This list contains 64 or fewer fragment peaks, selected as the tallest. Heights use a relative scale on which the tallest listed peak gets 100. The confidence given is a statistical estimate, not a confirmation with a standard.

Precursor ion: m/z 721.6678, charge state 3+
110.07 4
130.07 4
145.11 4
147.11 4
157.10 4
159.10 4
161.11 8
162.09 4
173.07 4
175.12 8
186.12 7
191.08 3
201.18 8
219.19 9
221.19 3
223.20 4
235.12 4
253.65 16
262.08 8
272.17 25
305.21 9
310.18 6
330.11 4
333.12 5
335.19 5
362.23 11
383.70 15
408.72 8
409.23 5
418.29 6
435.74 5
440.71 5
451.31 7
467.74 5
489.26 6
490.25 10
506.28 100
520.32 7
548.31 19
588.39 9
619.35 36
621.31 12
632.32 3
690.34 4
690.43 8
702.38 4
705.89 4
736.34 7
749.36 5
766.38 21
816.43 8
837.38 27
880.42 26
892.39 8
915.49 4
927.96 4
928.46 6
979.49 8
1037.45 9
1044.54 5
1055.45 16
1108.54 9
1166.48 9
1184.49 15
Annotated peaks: y1 at 175.12, y2 at 272.17, y3 at 409.23, y4 at 506.28, y4^2 at 253.65, y5 at 621.31, y6 at 736.34, y7 at 837.38, y8 at 1055.45, y9 at 1184.49, b1 at 362.23, b2 at 548.31, b3 at 619.35, b4 at 766.38, b5 at 880.42, b6 at 979.49, b7 at 1108.54, y4-17 at 489.26, y8-18 at 1037.45, y9-18 at 1166.48, y14-18^2 at 892.39, b4-64 at 702.38, b5-64 at 816.43, b7-64 at 1044.54, a2 at 520.32, int PH at 235.12, int M(ox)N at 262.08, int AM(ox)N at 333.12, imm H at 110.07, whole tag at 305.21
Peptide matches:
- (itraq8)-GWAM(ox)NVEW(diox)TDDPHPR	highly likely, 90%
Precursor mass error: +1.0 ppm
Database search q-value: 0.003
Protein: Multifunctional fusion protein (rbcS, Q9TK51)
Residues: 30-44
Neutral mass: 2161.982 Da

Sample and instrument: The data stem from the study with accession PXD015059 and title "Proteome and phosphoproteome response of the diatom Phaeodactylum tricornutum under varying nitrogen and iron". In terms of species, the sample is from Phaeodactylum tricornutum. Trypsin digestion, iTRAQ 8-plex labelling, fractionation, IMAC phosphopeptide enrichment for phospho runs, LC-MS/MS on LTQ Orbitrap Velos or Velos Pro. The sample: material: cells. Proteins were proteolysed with trypsin. For these measurements the instrument was LTQ Orbitrap Velos.